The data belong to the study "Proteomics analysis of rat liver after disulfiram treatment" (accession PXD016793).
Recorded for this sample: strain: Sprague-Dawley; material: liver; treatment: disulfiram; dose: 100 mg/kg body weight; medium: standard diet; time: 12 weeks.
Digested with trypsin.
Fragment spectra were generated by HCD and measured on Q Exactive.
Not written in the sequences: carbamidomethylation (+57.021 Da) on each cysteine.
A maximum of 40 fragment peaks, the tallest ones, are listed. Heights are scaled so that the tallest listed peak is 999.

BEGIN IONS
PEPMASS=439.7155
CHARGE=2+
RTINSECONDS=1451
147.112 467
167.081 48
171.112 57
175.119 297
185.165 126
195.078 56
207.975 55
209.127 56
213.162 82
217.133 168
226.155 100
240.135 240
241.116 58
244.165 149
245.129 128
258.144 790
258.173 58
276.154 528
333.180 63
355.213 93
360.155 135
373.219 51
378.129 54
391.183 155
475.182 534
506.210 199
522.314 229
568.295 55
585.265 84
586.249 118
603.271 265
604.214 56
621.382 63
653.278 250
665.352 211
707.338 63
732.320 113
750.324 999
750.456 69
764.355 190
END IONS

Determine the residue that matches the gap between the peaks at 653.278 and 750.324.
The step is 97.046; proline (P) has residue mass 97.053 and matches it.

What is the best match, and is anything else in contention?
KPFDDEK [confident, 99%]

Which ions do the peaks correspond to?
[(147.112, "y(1)"), (276.154, "y(2)"), (391.183, "y(3)"), (506.210, "y(4)"), (653.278, "y(5)"), (750.324, "y(6)"), (226.155, "b(2)"), (373.219, "b(3)"), (603.271, "b(5)"), (732.320, "b(6)"), (258.144, "y(2)-H2O"), (209.127, "b(2)-NH3"), (355.213, "b(3)-H2O"), (585.265, "b(5)-H2O"), (586.249, "b(5)-NH3"), (217.133, "int(PF-CO)"), (245.129, "int(PF)"), (360.155, "int(PFD)"), (378.129, "int(FDD)"), (475.182, "int(PFDD)")]

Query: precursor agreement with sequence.
The calculated m/z is 439.7164, so the error is -1.9 ppm.

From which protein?
Glutathione S-transferase alpha-5 (Gsta5, P46418), residues 205 to 211 (other genes whose proteins hold it: 1).

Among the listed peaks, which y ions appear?
y1, y2, y3, y4, y5 and y6.